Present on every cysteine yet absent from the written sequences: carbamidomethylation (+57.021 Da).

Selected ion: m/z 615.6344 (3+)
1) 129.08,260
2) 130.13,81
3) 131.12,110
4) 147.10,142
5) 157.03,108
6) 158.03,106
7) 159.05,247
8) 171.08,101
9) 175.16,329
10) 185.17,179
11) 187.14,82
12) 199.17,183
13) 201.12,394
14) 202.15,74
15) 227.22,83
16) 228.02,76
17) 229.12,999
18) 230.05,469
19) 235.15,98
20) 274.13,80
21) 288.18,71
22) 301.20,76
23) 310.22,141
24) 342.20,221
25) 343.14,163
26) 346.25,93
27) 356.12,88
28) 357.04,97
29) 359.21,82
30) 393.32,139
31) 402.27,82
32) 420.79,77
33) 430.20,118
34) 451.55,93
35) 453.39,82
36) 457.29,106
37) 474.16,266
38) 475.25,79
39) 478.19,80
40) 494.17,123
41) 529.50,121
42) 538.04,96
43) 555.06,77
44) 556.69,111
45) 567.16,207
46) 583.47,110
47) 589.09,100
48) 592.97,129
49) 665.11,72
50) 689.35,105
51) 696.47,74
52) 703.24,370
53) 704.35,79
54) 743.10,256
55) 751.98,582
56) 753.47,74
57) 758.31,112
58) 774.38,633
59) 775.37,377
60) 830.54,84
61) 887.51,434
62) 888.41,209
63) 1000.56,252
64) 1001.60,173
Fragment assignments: 175.16 is y1, 393.32 is y3, 703.24 is y12 2+, 751.98 is y13 2+, 159.05 is b2, 229.12 is y2-NH3, 131.12 is a2
Sequence: SAALPGTDTEHRTDFAR
Certainty: 99%
Chemical formula: C77H121N25O28
Monoisotopic mass: 1843.8813 Da
Precursor error: +0.0 ppm
Intensity explained: 25%
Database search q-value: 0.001
Protein's organism: Mycolicibacterium smegmatis
Stretches of unproven order: S1-A2, A3-L4, G6-D14, F15-A16

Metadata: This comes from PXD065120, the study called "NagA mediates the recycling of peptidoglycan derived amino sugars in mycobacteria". Biological source: Mycolicibacterium smegmatis. Sample details: material: whole cells; medium: Middlebrook 7H9; time: mid-exponential phase (OD600 0.8); genotype: nagA deletion mutant. Digestion enzyme: trypsin. MS used: Orbitrap Fusion. Expect fragment mass errors of up to 0.5 m/z.